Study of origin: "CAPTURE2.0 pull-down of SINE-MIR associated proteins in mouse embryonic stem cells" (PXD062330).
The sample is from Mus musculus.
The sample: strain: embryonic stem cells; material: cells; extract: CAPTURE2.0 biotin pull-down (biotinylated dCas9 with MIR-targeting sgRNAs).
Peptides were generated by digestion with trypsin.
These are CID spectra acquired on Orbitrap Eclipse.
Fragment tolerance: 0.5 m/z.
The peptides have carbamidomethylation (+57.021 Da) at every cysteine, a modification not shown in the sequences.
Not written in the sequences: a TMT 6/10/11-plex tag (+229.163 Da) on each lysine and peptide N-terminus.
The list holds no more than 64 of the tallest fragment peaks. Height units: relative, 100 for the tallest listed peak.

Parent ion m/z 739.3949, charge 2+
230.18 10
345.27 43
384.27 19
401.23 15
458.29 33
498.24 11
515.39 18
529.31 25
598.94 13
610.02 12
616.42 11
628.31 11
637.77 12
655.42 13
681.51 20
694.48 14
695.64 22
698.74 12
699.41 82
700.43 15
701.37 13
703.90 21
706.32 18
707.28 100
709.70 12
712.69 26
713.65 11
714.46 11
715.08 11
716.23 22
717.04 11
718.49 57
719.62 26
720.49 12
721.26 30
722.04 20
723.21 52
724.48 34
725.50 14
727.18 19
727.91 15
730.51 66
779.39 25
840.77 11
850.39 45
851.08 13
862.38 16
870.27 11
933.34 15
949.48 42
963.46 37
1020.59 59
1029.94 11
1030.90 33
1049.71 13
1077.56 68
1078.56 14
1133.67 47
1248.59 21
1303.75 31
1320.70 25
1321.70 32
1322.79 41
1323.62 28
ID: DLASYAINPER, probability 0.99
Theoretical neutral mass: 1476.7775 Da
Error: -1.6 ppm
Matched intensity: 44%
Bonds covered: 9 of 10
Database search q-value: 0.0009
Order not shown by the fragments: P9-E10
Fragment ions: b1 at 345.27 | y3-NH3 at 384.27 | y3 at 401.23 | b2 at 458.29 | y4-NH3 at 498.24 | y4 at 515.39 | b3 at 529.31 | b4 at 616.42 | y5 at 628.31 | y6 at 699.41 | y6 isotope at 700.43 | precursor-H2O++ at 730.51 | b5 at 779.39 | b6 at 850.39 | y7 at 862.38 | y8 at 949.48 | b7 at 963.46 | y9 at 1020.59 | b8 at 1077.56 | b8 isotope at 1078.56 | y10 at 1133.67 | b10 at 1303.75